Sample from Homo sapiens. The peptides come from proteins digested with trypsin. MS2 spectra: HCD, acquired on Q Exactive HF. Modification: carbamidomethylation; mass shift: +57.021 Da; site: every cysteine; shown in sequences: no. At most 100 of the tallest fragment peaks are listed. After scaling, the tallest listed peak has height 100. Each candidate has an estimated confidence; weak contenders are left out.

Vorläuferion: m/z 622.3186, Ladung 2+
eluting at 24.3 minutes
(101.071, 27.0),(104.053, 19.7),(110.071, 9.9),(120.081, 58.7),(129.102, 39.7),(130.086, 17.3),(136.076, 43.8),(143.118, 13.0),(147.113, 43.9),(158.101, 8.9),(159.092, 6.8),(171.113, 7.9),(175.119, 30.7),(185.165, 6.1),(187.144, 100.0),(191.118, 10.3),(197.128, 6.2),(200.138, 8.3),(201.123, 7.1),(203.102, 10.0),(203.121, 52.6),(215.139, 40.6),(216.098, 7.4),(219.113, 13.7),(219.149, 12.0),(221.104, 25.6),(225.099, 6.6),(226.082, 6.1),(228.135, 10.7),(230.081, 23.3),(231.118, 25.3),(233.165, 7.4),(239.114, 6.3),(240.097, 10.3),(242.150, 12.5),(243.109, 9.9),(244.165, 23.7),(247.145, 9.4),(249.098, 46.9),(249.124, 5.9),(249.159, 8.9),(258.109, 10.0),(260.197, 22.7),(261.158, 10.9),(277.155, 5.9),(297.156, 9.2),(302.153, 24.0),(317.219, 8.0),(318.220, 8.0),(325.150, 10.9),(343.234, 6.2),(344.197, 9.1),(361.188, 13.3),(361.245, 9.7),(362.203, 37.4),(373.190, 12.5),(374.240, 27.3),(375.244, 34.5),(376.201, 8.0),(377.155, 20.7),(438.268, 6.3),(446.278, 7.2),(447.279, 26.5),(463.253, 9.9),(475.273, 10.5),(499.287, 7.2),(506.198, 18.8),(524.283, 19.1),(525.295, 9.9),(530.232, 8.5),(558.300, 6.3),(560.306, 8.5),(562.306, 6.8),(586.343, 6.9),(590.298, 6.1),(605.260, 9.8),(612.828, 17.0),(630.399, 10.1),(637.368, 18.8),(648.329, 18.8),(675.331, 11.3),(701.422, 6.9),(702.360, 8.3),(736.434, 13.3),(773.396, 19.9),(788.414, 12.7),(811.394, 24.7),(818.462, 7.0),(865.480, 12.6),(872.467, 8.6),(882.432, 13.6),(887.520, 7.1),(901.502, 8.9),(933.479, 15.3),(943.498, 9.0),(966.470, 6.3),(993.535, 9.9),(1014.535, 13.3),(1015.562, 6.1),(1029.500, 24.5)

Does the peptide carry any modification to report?
None to report.

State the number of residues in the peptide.
Residues: 12.

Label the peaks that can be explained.
147.113 [y1] | 463.253 [y5] | 648.329 [y7] | 811.394 [y8] | 1029.500 [y10] | 215.139 [b2] | 362.203 [b3] | 882.432 [b8] | 129.102 [y1-H2O] | 130.086 [y1-NH3] | 197.128 [b2-H2O] | 344.197 [b3-H2O] | 187.144 [a2] | 216.098 [internal GTG] | 101.071 [immonium Q] | 120.081 [immonium F] | 136.076 [immonium Y]

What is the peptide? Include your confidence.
{"TIFAYGQTGTGK": "99%"}

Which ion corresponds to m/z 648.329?
Assignment for m/z 648.329: y7, i.e. the last 7 residues (GQTGTGK), charge 1+.